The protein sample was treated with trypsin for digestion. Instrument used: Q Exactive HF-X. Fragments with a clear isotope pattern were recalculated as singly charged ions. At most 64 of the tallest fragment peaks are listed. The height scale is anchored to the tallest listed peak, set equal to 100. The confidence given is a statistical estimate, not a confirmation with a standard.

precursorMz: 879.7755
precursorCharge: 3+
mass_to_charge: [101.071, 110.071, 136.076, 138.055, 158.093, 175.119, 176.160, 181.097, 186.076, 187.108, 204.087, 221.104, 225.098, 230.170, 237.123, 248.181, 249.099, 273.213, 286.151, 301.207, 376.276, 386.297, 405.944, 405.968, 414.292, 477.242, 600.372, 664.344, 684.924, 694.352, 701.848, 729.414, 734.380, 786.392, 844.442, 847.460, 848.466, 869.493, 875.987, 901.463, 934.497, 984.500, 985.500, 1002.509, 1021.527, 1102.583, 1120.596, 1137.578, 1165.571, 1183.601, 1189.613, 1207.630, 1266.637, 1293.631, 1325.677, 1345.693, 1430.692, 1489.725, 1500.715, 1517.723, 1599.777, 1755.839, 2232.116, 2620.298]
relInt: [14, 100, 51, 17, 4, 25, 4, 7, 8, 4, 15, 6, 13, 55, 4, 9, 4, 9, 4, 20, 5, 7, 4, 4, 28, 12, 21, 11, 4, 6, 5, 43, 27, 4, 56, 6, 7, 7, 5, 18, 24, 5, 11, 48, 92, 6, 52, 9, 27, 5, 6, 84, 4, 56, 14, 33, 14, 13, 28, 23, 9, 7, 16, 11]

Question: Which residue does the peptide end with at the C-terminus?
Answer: Arginine, i.e. R.

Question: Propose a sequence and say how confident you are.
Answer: [+229.1629]-ALWEN[+0.9840]GTYQHSVSSLASVSSQR
Match probability: 99%
Not ruled out: nothing close

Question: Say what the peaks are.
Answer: {"imm(Q)": 101.071, "imm(H)": 110.071, "imm(Y)": 136.076, "y1-NH3": 158.093, "y1": 175.119, "int SV": 187.108, "int HS": 225.098, "tag ion": 230.170, "a1": 273.213, "y2-NH3": 286.151, "b1": 301.207, "a2": 386.297, "b2": 414.292, "y4": 477.242, "b3": 600.372, "b4": 729.414, "y7": 734.380, "b5": 844.442, "y8": 847.460, "b6": 901.463, "y9": 934.497, "b7-H2O": 984.500, "b7": 1002.509, "y10": 1021.527, "y11-H2O": 1102.583, "y11": 1120.596, "a8": 1137.578, "b8": 1165.571, "y12-H2O": 1189.613, "y12": 1207.630, "b9": 1293.631, "b10": 1430.692, "a11": 1489.725, "b11": 1517.723, "b12-NH3": 1599.777}

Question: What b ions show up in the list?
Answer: b1, b2, b3, b4, b5, b6, b7, b8, b9, b10 and b11.